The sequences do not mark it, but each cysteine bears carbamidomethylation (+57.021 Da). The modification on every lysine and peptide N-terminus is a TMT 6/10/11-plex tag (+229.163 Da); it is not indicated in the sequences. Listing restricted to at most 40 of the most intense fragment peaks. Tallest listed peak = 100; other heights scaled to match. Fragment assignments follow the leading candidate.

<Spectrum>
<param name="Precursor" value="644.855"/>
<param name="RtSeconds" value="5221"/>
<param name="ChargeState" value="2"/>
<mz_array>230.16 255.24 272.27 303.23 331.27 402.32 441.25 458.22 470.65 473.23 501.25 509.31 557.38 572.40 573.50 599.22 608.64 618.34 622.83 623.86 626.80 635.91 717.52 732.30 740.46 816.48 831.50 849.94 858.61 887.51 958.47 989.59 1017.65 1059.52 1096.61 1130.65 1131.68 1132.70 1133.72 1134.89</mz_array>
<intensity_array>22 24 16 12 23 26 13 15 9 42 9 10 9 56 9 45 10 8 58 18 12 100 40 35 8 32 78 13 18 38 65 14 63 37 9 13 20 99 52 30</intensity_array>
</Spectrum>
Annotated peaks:
272.27 → y2
458.22 → y3
557.38 → y4
717.52 → y5
816.48 → y6
887.51 → y7
958.47 → y8
331.27 → b1
402.32 → b2
473.23 → b3
572.40 → b4
732.30 → b5
831.50 → b6
1017.65 → b7
255.24 → y2-NH3
441.25 → y3-NH3
1096.61 → b8-H2O
303.23 → a1
989.59 → a7
635.91 → precursor-H2O^2
573.50 → b4 13C
Putative peptide: TAAVCVWPR
Confidence: very strong
Lower-ranked matches: none
Formula: C55[13C]4H94N15[15N]O14S | Theoretical neutral mass: 1287.6961 Da | Intensity explained: 59% | Backbone bonds with an ion: 7 of 8 | Taxon: Paratrimastix pyriformis | Termini: one end was not made by the enzyme | Order taken from the database: P8-R9

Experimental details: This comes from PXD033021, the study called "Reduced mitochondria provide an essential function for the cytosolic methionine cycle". The sample analysed here came from Paratrimastix pyriformis. Sample conditions: material: cells; tmt channels: differential centrifugation subcellular fractions (LOPIT). Digestion enzyme: trypsin. Fragmentation by CID; spectra measured on Orbitrap Fusion. Expect fragment mass errors of up to 0.5 m/z.